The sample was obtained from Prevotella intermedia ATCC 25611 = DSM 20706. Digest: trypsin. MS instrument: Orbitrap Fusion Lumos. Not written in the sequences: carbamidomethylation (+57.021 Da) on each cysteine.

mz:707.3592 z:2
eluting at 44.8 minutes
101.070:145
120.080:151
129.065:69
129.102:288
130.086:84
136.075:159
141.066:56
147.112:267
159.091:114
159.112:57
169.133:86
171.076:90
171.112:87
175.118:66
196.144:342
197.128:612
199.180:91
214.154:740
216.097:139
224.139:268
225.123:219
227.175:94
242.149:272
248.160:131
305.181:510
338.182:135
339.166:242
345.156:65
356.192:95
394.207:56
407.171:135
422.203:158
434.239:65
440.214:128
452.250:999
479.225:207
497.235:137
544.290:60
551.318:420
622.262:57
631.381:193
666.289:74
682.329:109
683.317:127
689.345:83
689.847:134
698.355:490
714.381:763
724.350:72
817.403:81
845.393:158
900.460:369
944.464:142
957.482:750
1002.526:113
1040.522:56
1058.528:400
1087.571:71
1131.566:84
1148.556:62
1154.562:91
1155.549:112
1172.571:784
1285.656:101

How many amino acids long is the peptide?
Residues: 12.

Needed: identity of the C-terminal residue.
K = lysine.

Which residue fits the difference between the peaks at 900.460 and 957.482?
Measured gap 57.022 versus residue mass 57.021: a match to glycine (G).

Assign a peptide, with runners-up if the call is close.
QLNTGWYVFGTK
Est. probability: 99%

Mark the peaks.
101.07 a1
120.08 immonium F
129.10 y1-18
130.09 y1-17
136.08 immonium Y
147.11 y1
159.09 immonium W
214.15 a2
216.10 int NT
224.14 b2-18
225.12 b2-17
242.15 b2
248.16 y2
305.18 y3
338.18 b3-18
339.17 b3-17
345.16 int TGW
356.19 b3
407.17 int GWY
434.24 y4-18
440.21 b4-17
452.25 y4
497.24 b5-17
551.32 y5
682.33 b6-18
683.32 b6-17
698.36 precursor-18^2+
714.38 y6
845.39 b7-18
900.46 y7
944.46 b8-18
957.48 y8
1040.52 y9-18
1058.53 y9
1148.56 b10-18
1154.56 y10-18
1155.55 y10-17
1172.57 y10
1285.66 y11